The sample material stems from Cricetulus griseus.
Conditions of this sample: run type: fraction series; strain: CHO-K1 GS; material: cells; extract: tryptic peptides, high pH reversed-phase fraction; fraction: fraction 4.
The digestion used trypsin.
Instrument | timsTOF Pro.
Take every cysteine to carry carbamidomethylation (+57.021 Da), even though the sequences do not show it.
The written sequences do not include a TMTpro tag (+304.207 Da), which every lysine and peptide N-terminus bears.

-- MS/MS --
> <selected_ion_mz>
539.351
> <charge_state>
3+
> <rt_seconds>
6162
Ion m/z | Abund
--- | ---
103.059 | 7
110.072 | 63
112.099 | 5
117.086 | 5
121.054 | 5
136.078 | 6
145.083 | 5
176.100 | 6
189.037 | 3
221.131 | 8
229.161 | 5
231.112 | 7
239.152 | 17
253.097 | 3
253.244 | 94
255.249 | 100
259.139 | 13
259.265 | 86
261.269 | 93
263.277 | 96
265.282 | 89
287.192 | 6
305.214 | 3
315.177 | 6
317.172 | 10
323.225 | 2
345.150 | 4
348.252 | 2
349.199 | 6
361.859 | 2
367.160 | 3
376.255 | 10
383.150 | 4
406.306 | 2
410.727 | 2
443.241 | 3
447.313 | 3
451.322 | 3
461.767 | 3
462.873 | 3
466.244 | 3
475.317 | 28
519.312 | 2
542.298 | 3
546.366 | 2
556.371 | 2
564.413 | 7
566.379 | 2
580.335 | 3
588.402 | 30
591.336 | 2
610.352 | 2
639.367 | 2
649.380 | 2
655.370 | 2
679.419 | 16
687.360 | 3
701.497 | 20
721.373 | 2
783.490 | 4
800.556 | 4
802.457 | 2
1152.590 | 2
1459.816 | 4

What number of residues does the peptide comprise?
9 residues.

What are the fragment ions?
y1 = 451.322; y2 = 564.413; y3 = 679.419; b1 = 376.255; b2 = 475.317; b3 = 588.402; b4 = 701.497; b5 = 800.556; a1 = 348.252; imm H = 110.072; whole tag = 305.214

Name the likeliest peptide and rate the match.
1. AVILVHDIK - confident

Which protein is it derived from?
Activating signal cointegrator 1 complex subunit 3 (Ascc3, A0A8C2LCW6), residues 1741 to 1749; it is shared, with other genes numbering 1.

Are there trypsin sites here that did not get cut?
Zero.

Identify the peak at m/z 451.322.
m/z 451.322 represents y1, namely the last residue (K), charge 1+.